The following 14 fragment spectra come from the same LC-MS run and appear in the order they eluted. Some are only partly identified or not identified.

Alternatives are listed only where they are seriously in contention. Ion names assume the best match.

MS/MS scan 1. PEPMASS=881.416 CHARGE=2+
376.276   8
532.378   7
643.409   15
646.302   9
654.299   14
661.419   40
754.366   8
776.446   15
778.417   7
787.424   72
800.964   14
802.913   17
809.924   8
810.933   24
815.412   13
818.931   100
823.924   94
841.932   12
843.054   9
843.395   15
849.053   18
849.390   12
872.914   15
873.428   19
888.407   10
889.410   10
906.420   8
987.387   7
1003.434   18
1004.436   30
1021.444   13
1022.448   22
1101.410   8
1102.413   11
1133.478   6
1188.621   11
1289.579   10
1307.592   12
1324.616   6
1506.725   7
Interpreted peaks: y(1) at 376.276, y(2) at 532.378, y(3) at 661.419, y(4) at 776.446, b(7) at 1101.410, y(3)-H2O at 643.409, b(6)-H3PO4 at 888.407, b(7)-H3PO4 at 1003.434, b(6)-H3PO4 isotope at 889.410
Peptide call: (tmt)-S(ph)C(cam)SINDDERK(tmt) 50%; (tmt)-SC(cam)S(ph)INDDERK(tmt) 40%
The fragments leave the site open.

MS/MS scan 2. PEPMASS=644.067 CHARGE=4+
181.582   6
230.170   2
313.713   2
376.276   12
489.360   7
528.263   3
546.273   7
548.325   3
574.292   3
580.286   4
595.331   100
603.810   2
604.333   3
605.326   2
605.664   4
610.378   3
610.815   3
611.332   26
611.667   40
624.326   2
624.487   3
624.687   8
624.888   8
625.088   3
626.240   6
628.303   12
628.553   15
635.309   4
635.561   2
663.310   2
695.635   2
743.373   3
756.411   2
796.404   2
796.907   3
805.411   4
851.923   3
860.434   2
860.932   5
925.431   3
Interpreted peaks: y(1) at 376.276, y(2) at 489.360, y(3)++ at 313.713, b(3) at 546.273, b(5) at 756.411, b(16)+++ at 695.635, y(12)-H3PO4++ at 796.404, y(13)-H3PO4++ at 860.434, b(3)-H2O at 528.263, b(15)-H3PO4++ at 925.431, cleaved tag at 230.170, y(12)-H3PO4++ isotope at 796.907
Peptide call: (tmt)-SNDPIQSSDHIQS(ph)NDHIK(tmt) 40%; (tmt)-SNDPIQS(ph)SDHIQSNDHIK(tmt) 25%; (tmt)-SNDPIQSS(ph)DHIQSNDHIK(tmt) 20%
The fragments leave the site open.

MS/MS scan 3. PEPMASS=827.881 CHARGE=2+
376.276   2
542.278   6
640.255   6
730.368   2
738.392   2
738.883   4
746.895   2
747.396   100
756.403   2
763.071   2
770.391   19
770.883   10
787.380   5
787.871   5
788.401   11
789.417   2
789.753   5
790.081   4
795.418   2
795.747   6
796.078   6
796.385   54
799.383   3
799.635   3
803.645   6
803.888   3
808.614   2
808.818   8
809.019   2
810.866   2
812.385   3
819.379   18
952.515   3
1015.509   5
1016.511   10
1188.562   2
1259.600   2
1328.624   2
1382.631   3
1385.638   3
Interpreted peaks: y(1) at 376.276, y(6) at 1015.509, b(4) at 640.255, b(4)-H3PO4 at 542.278, p-NH3++ at 819.379
Peptide call: (tmt)-S(ph)AGDTNNM(ox)YK(tmt) 60%; other 40%

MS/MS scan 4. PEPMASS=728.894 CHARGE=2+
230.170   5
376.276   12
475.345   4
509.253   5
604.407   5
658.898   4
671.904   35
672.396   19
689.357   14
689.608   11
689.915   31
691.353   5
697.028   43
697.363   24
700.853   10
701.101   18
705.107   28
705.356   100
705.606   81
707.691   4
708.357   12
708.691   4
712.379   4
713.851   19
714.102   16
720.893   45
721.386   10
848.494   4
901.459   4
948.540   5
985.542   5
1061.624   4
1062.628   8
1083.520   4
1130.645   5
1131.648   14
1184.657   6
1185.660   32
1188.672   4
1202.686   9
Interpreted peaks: y(1) at 376.276, y(2) at 475.345, cleaved tag at 230.170
Peptide call: (tmt)-S(ph)LTNEQVK(tmt) 70%; (tmt)-SLT(ph)NEQVK(tmt) 20%
The fragments leave the site open.

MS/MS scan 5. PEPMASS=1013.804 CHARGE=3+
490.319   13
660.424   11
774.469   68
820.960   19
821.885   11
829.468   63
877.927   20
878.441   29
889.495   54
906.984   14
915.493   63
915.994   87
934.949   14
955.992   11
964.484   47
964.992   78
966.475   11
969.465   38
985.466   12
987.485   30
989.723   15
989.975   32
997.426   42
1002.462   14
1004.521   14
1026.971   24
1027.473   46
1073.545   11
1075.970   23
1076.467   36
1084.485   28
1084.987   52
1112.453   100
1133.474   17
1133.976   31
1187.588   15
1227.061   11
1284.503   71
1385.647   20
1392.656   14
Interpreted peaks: y(2) at 490.319, y(4) at 660.424, y(5) at 774.469, y(6) at 889.495, y(7) at 1004.521, y(13)++ at 964.484, b(6) at 997.426, b(7) at 1112.453, b(9) at 1284.503, b(11)++ at 877.927, b(12)++ at 934.949, b(14)++ at 1075.970, b(15)++ at 1133.474, y(8)-H3PO4 at 1073.545, y(9)-H3PO4 at 1187.588, y(11)-H3PO4++ at 829.468, y(13)-H3PO4++ at 915.493, b(13)-H3PO4++ at 969.465, b(14)-H3PO4++ at 1026.971, b(15)-H3PO4++ at 1084.485, y(13)-H3PO4++ isotope at 915.994, y(13)++ isotope at 964.992, b(14)-H3PO4++ isotope at 1027.473, b(14)++ isotope at 1076.467, b(15)-H3PO4++ isotope at 1084.987, b(15)++ isotope at 1133.976
Peptide call: (tmt)-NYTNC(cam)DDGDK(tmt)INS(ph)DDNGINK(tmt) 99%
Molecular formula: C113[13C]12H199N31[15N]3O49PS; Explained intensity: 81%

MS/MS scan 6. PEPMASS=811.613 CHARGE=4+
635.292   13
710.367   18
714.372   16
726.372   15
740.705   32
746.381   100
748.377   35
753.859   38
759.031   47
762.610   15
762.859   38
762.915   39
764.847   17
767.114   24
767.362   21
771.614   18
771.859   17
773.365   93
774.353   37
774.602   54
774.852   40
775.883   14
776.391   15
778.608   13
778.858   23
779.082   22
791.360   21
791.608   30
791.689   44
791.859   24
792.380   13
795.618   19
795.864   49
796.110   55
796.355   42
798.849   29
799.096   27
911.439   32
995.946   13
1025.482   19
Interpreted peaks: y(13)++ at 995.946, b(3) at 635.292, b(4) at 748.377, b(5) at 911.439, b(6) at 1025.482, y(9)-H3PO4++ at 710.367, y(10)-H3PO4++ at 775.883, p-CH4SO++++ at 795.618, y(10)-H3PO4++ isotope at 776.391, p-CH4SO++++ isotope at 795.864, p-CH4SO++++ 2nd isotope at 796.110, p-CH4SO++++ 3rd isotope at 796.355
Peptide call: (tmt)-EEM(ox)LYNNNNNNMM(ox)S(ph)YEHIREK(tmt) 75%; (tmt)-EEM(ox)LYNNNNNNM(ox)MS(ph)YEHIREK(tmt) 5%; (tmt)-EEM(ox)LYNNNNNNM(ox)MSY(ph)EHIREK(tmt) 5%
The fragments leave the site open.

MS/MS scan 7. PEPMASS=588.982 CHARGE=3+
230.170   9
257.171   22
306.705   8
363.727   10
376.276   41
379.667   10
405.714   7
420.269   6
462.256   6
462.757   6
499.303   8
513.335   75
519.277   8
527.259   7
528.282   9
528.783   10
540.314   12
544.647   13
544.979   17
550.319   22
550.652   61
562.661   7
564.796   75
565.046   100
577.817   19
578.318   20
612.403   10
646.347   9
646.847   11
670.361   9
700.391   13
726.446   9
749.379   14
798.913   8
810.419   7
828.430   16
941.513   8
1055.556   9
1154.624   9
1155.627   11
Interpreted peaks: y(1) at 376.276, y(2) at 513.335, y(2)++ at 257.171, y(3) at 612.403, y(3)++ at 306.705, y(4) at 726.446, y(4)++ at 363.727, y(5)++ at 420.269, y(7)++ at 499.303, b(4)-H3PO4 at 670.361, b(6)-H3PO4 at 828.430, b(7)-H3PO4 at 941.513, b(8)-H3PO4 at 1055.556, b(9)-H3PO4 at 1154.624, b(10)-H3PO4++ at 646.347, cleaved tag at 230.170, b(10)-H3PO4++ isotope at 646.847, b(9)-H3PO4 isotope at 1155.627
Peptide call: (tmt)-ELS(ph)EGTLNVHK(tmt) 95%
Molecular formula: C68[13C]8H128N17[15N]2O26P; Explained intensity: 38%

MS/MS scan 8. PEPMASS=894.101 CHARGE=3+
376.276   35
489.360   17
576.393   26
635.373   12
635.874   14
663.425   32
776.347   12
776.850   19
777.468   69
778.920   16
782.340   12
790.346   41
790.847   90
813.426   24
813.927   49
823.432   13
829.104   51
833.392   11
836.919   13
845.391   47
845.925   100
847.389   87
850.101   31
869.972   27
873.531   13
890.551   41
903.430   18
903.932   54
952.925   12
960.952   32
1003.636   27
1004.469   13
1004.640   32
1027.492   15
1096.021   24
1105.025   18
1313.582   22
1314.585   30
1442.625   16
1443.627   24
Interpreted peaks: y(1) at 376.276, y(2) at 489.360, y(3) at 576.393, y(4) at 663.425, y(5) at 777.468, y(6) at 890.551, y(7) at 1003.636, y(9)++ at 635.373, y(17)++ at 1105.025, b(5) at 845.391, y(6)-NH3 at 873.531, y(17)-H2O++ at 1096.021, b(7)-H3PO4 at 1027.492, b(10)-H3PO4 at 1313.582, b(11)-H3PO4 at 1442.625, b(12)-H3PO4++ at 790.346, b(14)-H3PO4++ at 903.430, y(9)++ isotope at 635.874, y(7) isotope at 1004.640, b(10)-H3PO4 isotope at 1314.585, b(11)-H3PO4 isotope at 1443.627
Peptide call: (tmt)-QNEEDIS(ph)GNDEHLLNSSIK(tmt) 99%
Molecular formula: C103[13C]8H181N28[15N]2O44P; Explained intensity: 46%

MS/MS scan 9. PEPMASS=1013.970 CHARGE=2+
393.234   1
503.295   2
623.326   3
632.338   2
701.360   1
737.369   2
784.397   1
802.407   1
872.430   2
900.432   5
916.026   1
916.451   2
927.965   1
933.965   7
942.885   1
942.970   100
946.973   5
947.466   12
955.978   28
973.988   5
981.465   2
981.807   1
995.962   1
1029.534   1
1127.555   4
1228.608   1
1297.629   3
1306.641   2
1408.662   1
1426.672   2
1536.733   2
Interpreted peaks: y(4) at 503.295, y(5) at 632.338, b(1) at 393.234, b(3) at 623.326, b(4) at 737.369, b(5) at 900.432, b(7) at 1127.555, b(8) at 1228.608, y(6)-H3PO4 at 701.360, y(7)-H3PO4 at 802.407, y(8)-H3PO4 at 916.451, y(9)-H3PO4 at 1029.534, y(11)-H3PO4 at 1306.641, y(13)-H3PO4 at 1536.733, b(9)-H3PO4 at 1297.629, b(10)-H3PO4 at 1426.672
Peptide call: (tmt)-YTENYINTS(ph)ELQSR 98%
Molecular formula: C81[13C]4H133N21[15N]O33P; Explained intensity: 17%

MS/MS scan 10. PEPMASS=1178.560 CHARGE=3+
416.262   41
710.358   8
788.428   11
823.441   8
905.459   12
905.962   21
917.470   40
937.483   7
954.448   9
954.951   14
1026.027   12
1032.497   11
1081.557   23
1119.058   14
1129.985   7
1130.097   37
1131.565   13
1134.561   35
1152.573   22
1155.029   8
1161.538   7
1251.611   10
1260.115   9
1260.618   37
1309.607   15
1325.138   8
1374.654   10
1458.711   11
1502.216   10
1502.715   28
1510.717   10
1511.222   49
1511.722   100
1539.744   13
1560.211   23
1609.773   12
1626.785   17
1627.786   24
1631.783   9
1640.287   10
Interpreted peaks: y(4) at 416.262, y(8) at 788.428, y(9) at 917.470, y(10) at 1032.497, y(11) at 1131.565, y(18)++ at 954.448, b(4) at 710.358, b(5) at 823.441, b(6) at 937.483, b(8) at 1152.573, b(13) at 1626.785, y(18)-H3PO4++ at 905.459, b(8)-H2O at 1134.561, b(22)-H3PO4++ at 1260.115, b(27)-H3PO4++ at 1510.717, y(18)-H3PO4++ isotope at 905.962, y(18)++ isotope at 954.951, b(13) isotope at 1627.786
Peptide call: (tmt)-EYTSINTNNSSSVPLGRGES(ph)VDEVASDGIAR 90%
Molecular formula: C140[13C]4H235N41[15N]O59P; Explained intensity: 41%

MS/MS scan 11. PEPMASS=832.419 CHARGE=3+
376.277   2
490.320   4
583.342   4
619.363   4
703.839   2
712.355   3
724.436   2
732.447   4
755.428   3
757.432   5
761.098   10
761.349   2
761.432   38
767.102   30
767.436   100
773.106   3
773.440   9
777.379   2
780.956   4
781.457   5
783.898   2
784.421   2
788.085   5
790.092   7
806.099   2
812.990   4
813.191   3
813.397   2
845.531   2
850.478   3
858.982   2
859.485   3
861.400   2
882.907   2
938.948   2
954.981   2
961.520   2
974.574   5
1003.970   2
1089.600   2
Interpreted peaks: y(1) at 376.277, y(2) at 490.320, y(3) at 619.363, y(4) at 732.447, y(5) at 845.531, y(6) at 974.574, y(7) at 1089.600, y(9)++ at 780.956, b(9)++ at 761.349, b(12)++ at 938.948, y(11)-H3PO4++ at 858.982, b(4)-H3PO4 at 583.342, b(9)-H3PO4++ at 712.355, y(9)++ isotope at 781.457, y(11)-H3PO4++ isotope at 859.485
Peptide call: (tmt)-INGS(ph)SS(ph)NK(tmt)DELIENK(tmt) 50%; (tmt)-INGS(ph)S(ph)SNK(tmt)DELIENK(tmt) 35%; other 15%
The fragments leave the site open.

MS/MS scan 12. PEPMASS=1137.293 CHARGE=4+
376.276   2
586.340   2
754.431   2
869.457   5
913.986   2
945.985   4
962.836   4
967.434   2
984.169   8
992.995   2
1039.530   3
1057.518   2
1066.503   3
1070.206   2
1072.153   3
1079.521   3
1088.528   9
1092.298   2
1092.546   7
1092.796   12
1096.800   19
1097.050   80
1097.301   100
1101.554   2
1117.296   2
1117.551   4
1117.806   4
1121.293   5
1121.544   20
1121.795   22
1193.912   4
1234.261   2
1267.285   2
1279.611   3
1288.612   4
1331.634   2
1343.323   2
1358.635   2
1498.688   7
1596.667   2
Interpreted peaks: y(1) at 376.276, y(13)++ at 945.985, y(20)+++ at 984.169, y(26)+++ at 1193.912, b(3) at 586.340, b(6) at 967.434, b(12) at 1596.667, y(13)-CH4SO++ at 913.986, y(19)-NH3++ at 1288.612, b(5)-H3PO4 at 754.431, b(6)-H3PO4 at 869.457, b(12)-H3PO4 at 1498.688, b(14)-H3PO4++ at 992.995, b(15)-H3PO4++ at 1057.518, b(19)-H3PO4++ at 1279.611, p-CH4SO++++ at 1121.293, p-CH4SO++++ isotope at 1121.544, p-CH4SO++++ 2nd isotope at 1121.795
Peptide call: (tmt)-QVEVS(ph)DNEEAADK(tmt)EEEVTDEQLAFEM(ox)FEFARK(tmt) 90%
Molecular formula: C185[13C]12H305N43[15N]3O72PS; Explained intensity: 27%

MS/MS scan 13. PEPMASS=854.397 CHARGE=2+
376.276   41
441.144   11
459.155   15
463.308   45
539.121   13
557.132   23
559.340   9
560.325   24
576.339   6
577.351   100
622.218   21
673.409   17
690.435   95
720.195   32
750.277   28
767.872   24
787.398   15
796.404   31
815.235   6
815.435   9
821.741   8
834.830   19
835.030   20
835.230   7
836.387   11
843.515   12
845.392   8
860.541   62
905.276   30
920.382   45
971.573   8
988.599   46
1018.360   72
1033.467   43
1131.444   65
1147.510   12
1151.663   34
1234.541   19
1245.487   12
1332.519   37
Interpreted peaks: y(1) at 376.276, y(2) at 463.308, y(3) at 577.351, y(4) at 690.435, y(6) at 860.541, y(7) at 988.599, y(8) at 1151.663, y(8)++ at 576.339, y(11)++ at 767.872, b(4) at 557.132, b(5) at 720.195, b(7) at 905.276, b(8) at 1018.360, b(9) at 1131.444, b(10) at 1245.487, b(11) at 1332.519, y(3)-H2O at 559.340, y(3)-NH3 at 560.325, y(4)-NH3 at 673.409, y(6)-NH3 at 843.515, y(7)-NH3 at 971.573, b(4)-H3PO4 at 459.155, b(4)-H2O at 539.121, b(5)-H3PO4 at 622.218, b(6)-H3PO4 at 750.277, b(8)-H3PO4 at 920.382, b(9)-H3PO4 at 1033.467, b(10)-H3PO4 at 1147.510, b(11)-H3PO4 at 1234.541, p-H2O++ at 845.392
Peptide call: (ac)-MS(ph)SEYQGLLNSK(tmt) 80%; (ac)-MSS(ph)EYQGLLNSK(tmt) 15%
The fragments leave the site open.

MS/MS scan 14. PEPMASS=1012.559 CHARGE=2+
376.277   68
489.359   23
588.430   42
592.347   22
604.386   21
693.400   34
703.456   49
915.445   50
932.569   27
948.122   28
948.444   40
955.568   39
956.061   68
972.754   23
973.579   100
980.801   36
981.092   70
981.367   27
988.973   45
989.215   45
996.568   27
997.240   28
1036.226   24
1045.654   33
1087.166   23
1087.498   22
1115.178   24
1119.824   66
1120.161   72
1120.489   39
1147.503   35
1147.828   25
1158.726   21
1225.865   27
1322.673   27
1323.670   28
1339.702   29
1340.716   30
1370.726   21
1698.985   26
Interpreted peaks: y(1) at 376.277, y(2) at 489.359, y(3) at 588.430, y(4) at 703.456
Peptide call: (tmt)-S(ph)NINEIIIDDVIK(tmt) 90%
Molecular formula: C81[13C]8H153N18[15N]2O30P; Explained intensity: 12%

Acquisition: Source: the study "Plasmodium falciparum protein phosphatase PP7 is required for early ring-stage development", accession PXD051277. This sample is of Plasmodium falciparum 3D7 origin. Proteins were proteolysed with trypsin. The instrument in this experiment was Orbitrap Eclipse; ions were fragmented by CID.